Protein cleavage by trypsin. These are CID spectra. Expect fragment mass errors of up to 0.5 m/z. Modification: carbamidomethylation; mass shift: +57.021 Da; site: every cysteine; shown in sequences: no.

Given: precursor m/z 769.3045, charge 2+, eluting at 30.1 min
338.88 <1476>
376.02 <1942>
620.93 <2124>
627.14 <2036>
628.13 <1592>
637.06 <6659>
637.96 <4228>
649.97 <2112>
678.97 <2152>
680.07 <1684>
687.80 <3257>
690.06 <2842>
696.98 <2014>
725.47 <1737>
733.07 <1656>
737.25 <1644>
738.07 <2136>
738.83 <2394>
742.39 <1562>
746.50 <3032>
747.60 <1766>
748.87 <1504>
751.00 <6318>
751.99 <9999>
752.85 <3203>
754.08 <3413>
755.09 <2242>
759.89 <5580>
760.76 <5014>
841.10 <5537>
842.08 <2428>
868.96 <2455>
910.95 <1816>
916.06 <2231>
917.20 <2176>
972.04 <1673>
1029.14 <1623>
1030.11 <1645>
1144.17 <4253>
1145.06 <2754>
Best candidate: YTEN(+0.98)GMSEDEAYK, probability 95%
Mods: deamidation on N4 | Molecular formula: C64H92N14O28S | Mass error: +1.2 ppm | Measured neutral mass: 1536.594 Da | Order not shown by the fragments: E8-K13
Ion assignments: 637.06 is y11++, 759.89 is precursor-H2O++, 841.10 is y7, 1144.17 is y10, 754.08 is y6, 687.80 is y12++, 1145.06 is y10 isotope, 842.08 is y7 isotope, 678.97 is b6-H2O, 696.98 is b6, 376.02 is b3-H2O, 972.04 is y8, 1029.14 is y9